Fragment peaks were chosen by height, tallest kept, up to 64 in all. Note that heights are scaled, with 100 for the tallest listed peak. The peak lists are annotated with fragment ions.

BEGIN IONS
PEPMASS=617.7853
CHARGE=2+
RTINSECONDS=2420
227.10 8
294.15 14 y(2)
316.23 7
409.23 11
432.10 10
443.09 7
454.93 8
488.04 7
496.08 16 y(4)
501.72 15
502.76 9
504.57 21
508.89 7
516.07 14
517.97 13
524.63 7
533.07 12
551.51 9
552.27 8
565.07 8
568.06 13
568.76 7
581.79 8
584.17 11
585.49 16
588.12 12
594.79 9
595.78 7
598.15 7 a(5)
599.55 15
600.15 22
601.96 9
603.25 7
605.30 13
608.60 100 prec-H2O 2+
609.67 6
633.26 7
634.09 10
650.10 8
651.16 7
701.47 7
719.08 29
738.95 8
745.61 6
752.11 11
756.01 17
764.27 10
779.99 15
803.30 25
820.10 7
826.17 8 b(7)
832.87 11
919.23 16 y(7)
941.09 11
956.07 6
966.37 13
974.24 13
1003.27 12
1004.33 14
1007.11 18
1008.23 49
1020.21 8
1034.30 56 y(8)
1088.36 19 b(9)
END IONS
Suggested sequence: VTDYM[+15.9949]LSDFK (0.99)
Modifications: oxidation on M5
Elemental formula: C55H83N11O19S
Theoretical neutral mass: 1233.5587 Da
Precursor error: -2.2 ppm
Intensity explained: 26%
Bonds covered: 6 of 9
Measured neutral mass: 1233.556 Da
Residues the ladder does not order: V1-T2, Y4-L6

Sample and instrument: Protease used: trypsin. Acquired on Orbitrap Fusion Lumos with CID. Fragment m/z values are accurate only to about 0.5.